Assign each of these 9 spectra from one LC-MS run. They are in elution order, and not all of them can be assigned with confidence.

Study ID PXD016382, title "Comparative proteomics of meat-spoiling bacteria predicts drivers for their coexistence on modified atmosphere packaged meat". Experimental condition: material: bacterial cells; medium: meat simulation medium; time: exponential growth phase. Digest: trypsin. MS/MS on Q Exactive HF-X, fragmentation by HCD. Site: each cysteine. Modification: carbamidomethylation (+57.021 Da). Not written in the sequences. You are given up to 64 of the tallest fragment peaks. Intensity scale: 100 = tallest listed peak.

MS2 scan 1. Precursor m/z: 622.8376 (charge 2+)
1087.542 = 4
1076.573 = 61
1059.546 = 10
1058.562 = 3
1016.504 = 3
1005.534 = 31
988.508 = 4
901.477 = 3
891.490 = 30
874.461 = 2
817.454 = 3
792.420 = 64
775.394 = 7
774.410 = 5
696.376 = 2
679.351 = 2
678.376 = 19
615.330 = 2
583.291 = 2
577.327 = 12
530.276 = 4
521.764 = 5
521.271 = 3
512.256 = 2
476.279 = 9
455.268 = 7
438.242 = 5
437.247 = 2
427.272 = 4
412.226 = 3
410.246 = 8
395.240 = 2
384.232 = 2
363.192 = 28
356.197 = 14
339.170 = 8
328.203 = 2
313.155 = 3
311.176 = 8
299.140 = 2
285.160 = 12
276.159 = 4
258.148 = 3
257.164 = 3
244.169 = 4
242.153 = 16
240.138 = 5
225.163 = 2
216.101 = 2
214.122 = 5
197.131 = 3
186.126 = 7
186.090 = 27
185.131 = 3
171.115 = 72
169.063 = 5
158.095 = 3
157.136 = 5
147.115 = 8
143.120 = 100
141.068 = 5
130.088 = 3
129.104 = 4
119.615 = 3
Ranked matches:
1. LAGGESLNEVQK | probable
Ion assignments: 130.088 is y1-NH3 | 147.115 is y1 | 157.136 is a2 | 185.131 is b2 | 242.153 is b3 | 258.148 is y2-NH3 | 521.764 is y10-H2O^2 | 817.454 is y7

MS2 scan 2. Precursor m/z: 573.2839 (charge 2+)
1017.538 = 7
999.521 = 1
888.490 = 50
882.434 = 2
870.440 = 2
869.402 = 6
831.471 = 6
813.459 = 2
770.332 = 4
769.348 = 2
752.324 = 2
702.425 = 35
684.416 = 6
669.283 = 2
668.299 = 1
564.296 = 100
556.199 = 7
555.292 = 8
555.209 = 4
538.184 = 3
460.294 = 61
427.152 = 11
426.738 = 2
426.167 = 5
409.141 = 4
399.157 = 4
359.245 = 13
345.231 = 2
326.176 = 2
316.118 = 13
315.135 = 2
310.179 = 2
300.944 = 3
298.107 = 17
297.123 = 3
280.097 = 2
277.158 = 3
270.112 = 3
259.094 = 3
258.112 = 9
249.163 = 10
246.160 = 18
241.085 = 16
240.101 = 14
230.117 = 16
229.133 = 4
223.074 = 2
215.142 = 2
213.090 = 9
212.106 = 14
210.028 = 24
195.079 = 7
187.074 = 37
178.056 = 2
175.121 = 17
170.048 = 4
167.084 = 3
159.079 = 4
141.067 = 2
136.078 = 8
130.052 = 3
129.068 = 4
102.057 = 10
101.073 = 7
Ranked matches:
1. YIVTEDDYK | probable
Ion assignments: 102.057 is imm. E | 136.078 is imm. Y | 249.163 is a2 | 277.158 is b2 | 310.179 is y2 | 669.283 is y5 | 752.324 is y6-H2O | 770.332 is y6 | 869.402 is y7
Likely interfering peptide: QEGEEITIAR (2+), giving 175.121 is y1 | 246.160 is y2 | 258.112 is b2 | 315.135 is b3 | 359.245 is y3 | 460.294 is y4 | 702.425 is y6 | 831.471 is y7 | 888.490 is y8 | 1017.538 is y9

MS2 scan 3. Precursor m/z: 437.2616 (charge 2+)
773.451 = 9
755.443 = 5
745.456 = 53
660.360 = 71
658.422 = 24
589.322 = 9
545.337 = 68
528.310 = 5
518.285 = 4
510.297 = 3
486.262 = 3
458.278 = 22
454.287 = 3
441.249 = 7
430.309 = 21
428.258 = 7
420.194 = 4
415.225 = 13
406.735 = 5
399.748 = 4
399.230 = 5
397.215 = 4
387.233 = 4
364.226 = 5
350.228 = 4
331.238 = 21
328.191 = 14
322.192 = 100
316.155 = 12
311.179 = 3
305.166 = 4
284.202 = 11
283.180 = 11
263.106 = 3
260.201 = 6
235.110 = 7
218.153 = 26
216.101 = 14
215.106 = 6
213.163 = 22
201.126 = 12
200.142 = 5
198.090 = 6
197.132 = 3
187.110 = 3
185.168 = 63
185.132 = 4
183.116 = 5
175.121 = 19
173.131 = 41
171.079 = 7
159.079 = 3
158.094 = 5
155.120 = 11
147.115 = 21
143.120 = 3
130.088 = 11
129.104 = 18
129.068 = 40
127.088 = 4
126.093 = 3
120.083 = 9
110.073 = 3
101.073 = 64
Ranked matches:
1. GASLDVLAK | confident
Ion assignments: 101.073 is a2 | 129.068 is b2 | 129.104 is y1-H2O | 130.088 is y1-NH3 | 147.115 is y1 | 159.079 is int. AS | 185.132 is int. LA | 185.168 is int. VL-CO | 187.110 is int. DV-CO | 198.090 is b3-H2O | 200.142 is y2-H2O | 201.126 is y2-NH3 | 213.163 is int. VL | 215.106 is int. DV | 216.101 is b3 | 218.153 is y2 | 284.202 is int. VLA | 311.179 is b4-H2O | 316.155 is int. SLD | 328.191 is int. LDV | 331.238 is y3 | 364.226 is y7-H2O^2 | 399.230 is int. DVLA | 399.748 is y8-H2O^2 | 415.225 is int. SLDV | 428.258 is parent-H2O^2 | 430.309 is y4 | 528.310 is y5-NH3 | 545.337 is y5 | 658.422 is y6 | 745.456 is y7

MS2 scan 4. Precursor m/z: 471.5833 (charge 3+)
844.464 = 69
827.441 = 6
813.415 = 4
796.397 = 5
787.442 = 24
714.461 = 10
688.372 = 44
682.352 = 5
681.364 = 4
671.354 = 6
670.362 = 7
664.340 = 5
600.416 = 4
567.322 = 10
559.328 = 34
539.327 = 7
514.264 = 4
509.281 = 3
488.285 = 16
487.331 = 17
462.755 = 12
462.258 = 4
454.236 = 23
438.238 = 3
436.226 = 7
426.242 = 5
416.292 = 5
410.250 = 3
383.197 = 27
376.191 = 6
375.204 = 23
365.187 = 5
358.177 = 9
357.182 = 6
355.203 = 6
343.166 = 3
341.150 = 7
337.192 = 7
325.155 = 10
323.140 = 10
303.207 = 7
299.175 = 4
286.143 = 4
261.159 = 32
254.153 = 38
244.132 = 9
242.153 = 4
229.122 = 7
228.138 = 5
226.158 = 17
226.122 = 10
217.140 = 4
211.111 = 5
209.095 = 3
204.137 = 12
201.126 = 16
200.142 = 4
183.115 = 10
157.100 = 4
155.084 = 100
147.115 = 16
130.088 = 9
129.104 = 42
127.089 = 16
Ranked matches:
1. LQMINAEVMAHR | possible
Ion assignments: 242.153 is b2 | 514.264 is y4 | 671.354 is b6 | 813.415 is y7

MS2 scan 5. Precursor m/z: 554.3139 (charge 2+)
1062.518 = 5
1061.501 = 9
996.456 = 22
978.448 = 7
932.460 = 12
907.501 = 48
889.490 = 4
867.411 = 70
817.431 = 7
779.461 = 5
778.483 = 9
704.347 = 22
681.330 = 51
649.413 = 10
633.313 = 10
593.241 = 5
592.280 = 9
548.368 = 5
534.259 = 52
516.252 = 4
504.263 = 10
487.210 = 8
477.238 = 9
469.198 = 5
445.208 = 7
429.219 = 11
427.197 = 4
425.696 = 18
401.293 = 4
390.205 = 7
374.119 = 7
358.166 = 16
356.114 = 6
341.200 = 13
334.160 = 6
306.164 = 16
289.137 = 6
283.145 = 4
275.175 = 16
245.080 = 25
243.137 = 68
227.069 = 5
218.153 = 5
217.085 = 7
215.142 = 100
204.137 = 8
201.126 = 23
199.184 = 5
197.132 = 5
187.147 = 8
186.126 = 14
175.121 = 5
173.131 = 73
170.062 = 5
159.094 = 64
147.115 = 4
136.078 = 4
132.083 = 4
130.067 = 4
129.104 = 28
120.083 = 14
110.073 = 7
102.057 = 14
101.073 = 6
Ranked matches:
1. TVEETFIIR | probable
Ion assignments: 102.057 is imm. E | 120.083 is imm. F | 173.131 is a2 | 175.121 is y1 | 201.126 is b2 | 401.293 is y3 | 548.368 is y4 | 649.413 is y5 | 889.490 is y7-H2O | 907.501 is y7
Likely interfering peptide: IEDELEDLAEYHGK (3+), giving 147.115 is y1 | 204.137 is y2 | 243.137 is b2 | 341.200 is y3 | 358.166 is b3 | 487.210 is b4 | 504.263 is y4 | 704.347 is y6 | 817.431 is y7 | 932.460 is y8 | 1061.501 is y9

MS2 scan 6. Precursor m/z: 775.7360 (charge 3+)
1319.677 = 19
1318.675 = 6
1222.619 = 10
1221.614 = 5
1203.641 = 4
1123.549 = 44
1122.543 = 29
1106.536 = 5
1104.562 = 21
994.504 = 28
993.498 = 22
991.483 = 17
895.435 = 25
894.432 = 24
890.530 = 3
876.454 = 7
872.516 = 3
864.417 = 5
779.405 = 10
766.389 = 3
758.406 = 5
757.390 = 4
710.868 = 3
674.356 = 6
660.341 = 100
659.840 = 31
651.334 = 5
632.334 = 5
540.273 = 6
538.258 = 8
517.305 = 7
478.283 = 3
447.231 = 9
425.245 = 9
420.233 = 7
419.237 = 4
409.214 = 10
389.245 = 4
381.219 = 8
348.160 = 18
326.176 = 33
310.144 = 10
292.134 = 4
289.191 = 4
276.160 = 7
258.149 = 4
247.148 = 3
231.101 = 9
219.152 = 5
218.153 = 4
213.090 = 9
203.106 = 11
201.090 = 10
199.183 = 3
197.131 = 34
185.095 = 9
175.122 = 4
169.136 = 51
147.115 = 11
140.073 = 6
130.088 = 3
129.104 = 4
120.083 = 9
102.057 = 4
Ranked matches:
1. ILPHLGASTIEAEENCAVMAAK | probable
Ion assignments: 102.057 is imm. E | 129.104 is y1-H2O | 130.088 is y1-NH3 | 147.115 is y1 | 199.183 is a2 | 218.153 is y2 | 289.191 is y3 | 420.233 is y4 | 779.405 is b15-H2O^2 | 864.417 is y8 | 872.516 is b9-H2O | 890.530 is b9 | 895.435 is b17-NH3^2
Likely interfering peptide: ETPVEVDFDQIEK (2+), giving 231.101 is b2 | 276.160 is y2 | 389.245 is y3 | 517.305 is y4 | 632.334 is y5 | 894.432 is y7 | 993.498 is y8 | 1122.543 is y9 | 1221.614 is y10 | 1318.675 is y11

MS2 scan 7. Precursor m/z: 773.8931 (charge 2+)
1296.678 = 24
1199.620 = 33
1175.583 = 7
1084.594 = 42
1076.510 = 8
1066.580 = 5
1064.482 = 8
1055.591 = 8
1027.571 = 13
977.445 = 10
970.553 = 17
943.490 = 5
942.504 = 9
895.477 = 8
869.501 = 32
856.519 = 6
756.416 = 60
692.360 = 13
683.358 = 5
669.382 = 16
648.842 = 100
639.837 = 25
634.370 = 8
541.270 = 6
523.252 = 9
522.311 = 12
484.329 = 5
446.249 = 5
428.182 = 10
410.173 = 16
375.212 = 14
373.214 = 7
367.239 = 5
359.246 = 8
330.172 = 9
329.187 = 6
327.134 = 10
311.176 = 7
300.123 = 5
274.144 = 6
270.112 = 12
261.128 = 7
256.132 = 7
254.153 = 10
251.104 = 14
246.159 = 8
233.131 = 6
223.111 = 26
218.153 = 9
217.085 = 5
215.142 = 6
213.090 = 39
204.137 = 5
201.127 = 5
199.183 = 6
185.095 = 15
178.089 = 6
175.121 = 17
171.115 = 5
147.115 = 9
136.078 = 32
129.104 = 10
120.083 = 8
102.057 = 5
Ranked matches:
1. YSPDGGTISFYLAR | confident
Ion assignments: 120.083 is imm. F | 136.078 is imm. Y | 175.121 is y1 | 185.095 is int. SP | 201.127 is int. IS | 213.090 is int. PD | 215.142 is int. TI | 223.111 is a2 | 246.159 is y2 | 251.104 is b2 | 270.112 is int. PDG | 300.123 is int. SPD | 327.134 is int. PDGG | 329.187 is int. GGTI | 359.246 is y3 | 428.182 is int. PDGGT | 522.311 is y4 | 541.270 is int. PDGGTI | 639.837 is y12-H2O^2 | 648.842 is y12^2 | 669.382 is y5 | 683.358 is y13-H2O^2 | 692.360 is y13^2 | 756.416 is y6 | 869.501 is y7 | 970.553 is y8 | 1027.571 is y9 | 1066.580 is y10-H2O | 1084.594 is y10 | 1199.620 is y11 | 1296.678 is y12

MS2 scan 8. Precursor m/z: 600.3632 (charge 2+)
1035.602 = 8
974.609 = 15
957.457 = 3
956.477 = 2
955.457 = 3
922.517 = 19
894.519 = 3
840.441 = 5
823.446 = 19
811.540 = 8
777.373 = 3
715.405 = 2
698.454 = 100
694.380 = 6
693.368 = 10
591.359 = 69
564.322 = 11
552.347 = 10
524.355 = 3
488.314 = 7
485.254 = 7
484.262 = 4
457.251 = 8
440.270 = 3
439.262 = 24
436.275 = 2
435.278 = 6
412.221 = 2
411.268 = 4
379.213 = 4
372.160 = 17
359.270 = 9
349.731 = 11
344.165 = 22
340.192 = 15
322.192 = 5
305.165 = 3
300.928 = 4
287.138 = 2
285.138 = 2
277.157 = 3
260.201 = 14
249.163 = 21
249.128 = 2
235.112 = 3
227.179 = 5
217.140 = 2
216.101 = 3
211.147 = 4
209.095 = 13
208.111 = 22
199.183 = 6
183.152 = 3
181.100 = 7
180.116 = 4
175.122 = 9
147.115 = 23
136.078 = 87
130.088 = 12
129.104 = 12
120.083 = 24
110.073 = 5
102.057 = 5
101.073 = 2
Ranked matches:
1. QPYLPLEVIK | confident
Ion assignments: 101.073 is a1 | 102.057 is imm. E | 129.104 is y1-H2O | 130.088 is y1-NH3 | 136.078 is imm. Y | 147.115 is y1 | 183.152 is int. LP-CO | 208.111 is b2-H2O | 209.095 is b2-NH3 | 211.147 is int. LP | 249.163 is int. YL-CO | 260.201 is y2 | 277.157 is int. YL | 340.192 is int. PLE | 349.731 is y6^2 | 359.270 is y3 | 372.160 is b3-NH3 | 439.262 is int. PLEV | 484.262 is b4-H2O | 488.314 is y4 | 552.347 is int. PLEVI | 591.359 is parent-H2O^2 | 698.454 is y6 | 811.540 is y7 | 823.446 is b7-H2O | 922.517 is b8-H2O | 974.609 is y8 | 1035.602 is b9-H2O
Likely interfering peptide: LQHFQTSDFEELFR (3+), giving 175.122 is y1 | 322.192 is y2 | 379.213 is b3 | 435.278 is y3 | 564.322 is y4 | 693.368 is y5 | 840.441 is y6 | 957.457 is b8

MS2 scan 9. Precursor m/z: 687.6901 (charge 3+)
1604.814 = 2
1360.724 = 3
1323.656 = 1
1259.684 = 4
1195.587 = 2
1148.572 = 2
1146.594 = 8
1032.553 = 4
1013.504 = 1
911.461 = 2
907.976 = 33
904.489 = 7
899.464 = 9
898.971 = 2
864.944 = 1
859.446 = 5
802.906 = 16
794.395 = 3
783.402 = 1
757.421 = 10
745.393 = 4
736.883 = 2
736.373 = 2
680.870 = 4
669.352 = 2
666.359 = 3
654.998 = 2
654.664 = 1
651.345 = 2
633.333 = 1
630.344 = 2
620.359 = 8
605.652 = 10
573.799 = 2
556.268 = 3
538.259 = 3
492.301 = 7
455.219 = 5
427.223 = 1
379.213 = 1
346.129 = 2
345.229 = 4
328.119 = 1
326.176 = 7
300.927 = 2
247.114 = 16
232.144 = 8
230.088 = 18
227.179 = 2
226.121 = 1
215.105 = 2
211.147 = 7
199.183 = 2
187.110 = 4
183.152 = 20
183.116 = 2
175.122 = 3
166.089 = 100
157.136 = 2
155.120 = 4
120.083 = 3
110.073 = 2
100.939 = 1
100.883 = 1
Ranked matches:
1. VM(+15.99)PIDETLNQFHQFLGR | confident
Ion assignments: 110.073 is imm. H | 120.083 is imm. F | 175.122 is y1 | 183.116 is b2-CH4SO | 183.152 is int. PI-CO | 211.147 is int. PI | 232.144 is y2 | 247.114 is b2 | 326.176 is int. PID | 328.119 is int. DET-H2O | 345.229 is y3 | 346.129 is int. DET | 379.213 is y6^2 | 455.219 is int. PIDE | 492.301 is y4 | 556.268 is int. PIDET | 573.799 is y9^2 | 605.652 is y15^3 | 620.359 is y5 | 630.344 is y10^2 | 654.664 is y16^3 | 654.998 is y16^3 isotope | 666.359 is parent-CH4SO^3 | 669.352 is int. PIDETL | 680.870 is y11^2 | 736.883 is y12-NH3^2 | 745.393 is y12^2 | 757.421 is y6 | 794.395 is y13-NH3^2 | 802.906 is y13^2 | 859.446 is y14^2 | 898.971 is y15-H2O^2 | 899.464 is y15-NH3^2 | 904.489 is y7 | 907.976 is y15^2 | 1032.553 is y8 | 1146.594 is y9 | 1259.684 is y10 | 1360.724 is y11 | 1604.814 is y13